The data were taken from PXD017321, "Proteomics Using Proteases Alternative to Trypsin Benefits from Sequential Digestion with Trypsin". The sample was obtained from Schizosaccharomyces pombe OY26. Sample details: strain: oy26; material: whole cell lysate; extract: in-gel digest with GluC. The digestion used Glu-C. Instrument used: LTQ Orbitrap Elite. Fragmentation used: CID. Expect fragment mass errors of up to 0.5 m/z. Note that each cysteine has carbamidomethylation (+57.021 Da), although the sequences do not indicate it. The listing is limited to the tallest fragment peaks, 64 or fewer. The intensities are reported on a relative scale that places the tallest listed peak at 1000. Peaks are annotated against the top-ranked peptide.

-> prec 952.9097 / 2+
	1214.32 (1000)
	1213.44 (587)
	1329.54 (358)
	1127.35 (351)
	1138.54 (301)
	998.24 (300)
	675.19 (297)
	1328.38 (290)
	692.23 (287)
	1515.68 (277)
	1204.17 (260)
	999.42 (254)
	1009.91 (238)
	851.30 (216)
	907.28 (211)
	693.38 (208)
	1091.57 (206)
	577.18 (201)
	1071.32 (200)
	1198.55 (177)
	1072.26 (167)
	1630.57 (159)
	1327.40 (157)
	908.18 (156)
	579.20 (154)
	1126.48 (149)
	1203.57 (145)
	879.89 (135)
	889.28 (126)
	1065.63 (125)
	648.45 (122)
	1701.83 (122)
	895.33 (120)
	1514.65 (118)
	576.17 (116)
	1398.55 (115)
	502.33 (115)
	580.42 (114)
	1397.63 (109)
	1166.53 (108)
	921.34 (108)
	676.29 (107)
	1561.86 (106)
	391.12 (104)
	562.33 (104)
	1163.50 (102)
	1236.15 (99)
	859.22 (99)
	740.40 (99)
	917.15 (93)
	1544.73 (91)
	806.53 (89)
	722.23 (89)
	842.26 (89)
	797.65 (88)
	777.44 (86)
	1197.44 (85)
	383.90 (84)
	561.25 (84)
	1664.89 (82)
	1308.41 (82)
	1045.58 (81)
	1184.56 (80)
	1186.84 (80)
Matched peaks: y_4 = 391.12, b_5-H2O = 561.25, b_5-NH3 = 562.33, y_5 = 577.18, b_5 = 579.20, b_6-NH3 = 675.19, b_6-NH3+i = 676.29, b_6 = 692.23, y_6-H2O = 722.23, y_6 = 740.40, b_8-H2O = 889.28, b_8 = 907.28, b_8+i = 908.18, y_9 = 998.24, y_10 = 1126.48, y_11 = 1213.44, y_12-H2O = 1308.41, b_12 = 1328.38, y_13 = 1397.63, y_13+i = 1398.55, b_13 = 1514.65
Possible peptides:
- VMNYALSQGSNYWDAGE [0.99]
Formula: C83H117N21O29S | Calculated monoisotopic mass: 1903.8047 Da | Share of listed intensity explained: 34% | Source protein: Pyridoxal reductase (plr1, O14295) | Order not fixed by the main ion series: V1-Y4, G9-N11, D14-E17